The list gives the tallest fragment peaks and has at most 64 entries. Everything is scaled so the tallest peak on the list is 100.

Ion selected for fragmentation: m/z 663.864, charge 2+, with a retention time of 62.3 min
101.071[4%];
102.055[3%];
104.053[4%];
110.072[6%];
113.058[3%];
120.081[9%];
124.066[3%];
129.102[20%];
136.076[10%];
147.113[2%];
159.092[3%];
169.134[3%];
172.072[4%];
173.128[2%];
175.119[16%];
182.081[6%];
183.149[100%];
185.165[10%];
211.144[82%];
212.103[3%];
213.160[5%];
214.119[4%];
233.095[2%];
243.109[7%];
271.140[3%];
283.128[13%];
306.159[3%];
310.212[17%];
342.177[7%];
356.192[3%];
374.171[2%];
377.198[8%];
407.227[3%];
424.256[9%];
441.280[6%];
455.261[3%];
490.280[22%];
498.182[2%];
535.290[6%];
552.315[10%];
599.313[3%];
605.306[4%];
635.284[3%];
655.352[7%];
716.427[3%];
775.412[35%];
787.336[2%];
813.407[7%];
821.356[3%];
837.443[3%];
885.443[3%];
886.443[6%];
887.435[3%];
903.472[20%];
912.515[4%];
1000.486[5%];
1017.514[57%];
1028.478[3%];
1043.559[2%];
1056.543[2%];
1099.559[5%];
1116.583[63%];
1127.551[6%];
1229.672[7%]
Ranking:
- PIVNQIGDIAMR (prob. 99%)
PTMs: none
Theoretical neutral mass: 1325.7126 Da
Matched intensity: 78%
Backbone bonds with an ion: 10 of 11
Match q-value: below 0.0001
Protein: Transcriptional regulator, XRE family (Pden_4870, A1BBN6)
Protein positions: 2-13
Protein's organism: Paracoccus denitrificans
Precursor neutral mass: 1325.713 Da
Stretches of unproven order: I6-G7
Ion assignments:
  175.119 y1
  306.159 y2
  377.198 y3
  490.280 y4
  605.306 y5
  775.412 y7
  903.472 y8
  1017.514 y9
  1116.583 y10
  1229.672 y11
  211.144 b2
  310.212 b3
  424.256 b4
  552.315 b5
  837.443 b8
  886.443 y8-NH3
  1000.486 y9-NH3
  1099.559 y10-NH3
  407.227 b4-NH3
  535.290 b5-NH3
  183.149 a2
  655.352 precursor-NH3(2+)
  185.165 IV-CO internal
  213.160 IV internal
  214.119 VN internal
  243.109 NQ internal
  342.177 VNQ internal
  356.192 NQI internal
  455.261 IVNQ internal
  101.071 imm(Q)
  104.053 imm(M)
Likely also present: REIEAVDVGDSWEEMAR (3+), giving b5 599.313, y5 635.284, b7 813.407, y6 821.356

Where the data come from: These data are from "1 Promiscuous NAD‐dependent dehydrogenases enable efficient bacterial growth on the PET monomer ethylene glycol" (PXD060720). The sample analysed here came from Paracoccus denitrificans SD1. Digestion: trypsin. The instrument in this experiment was Orbitrap Exploris 480; ions were fragmented by HCD.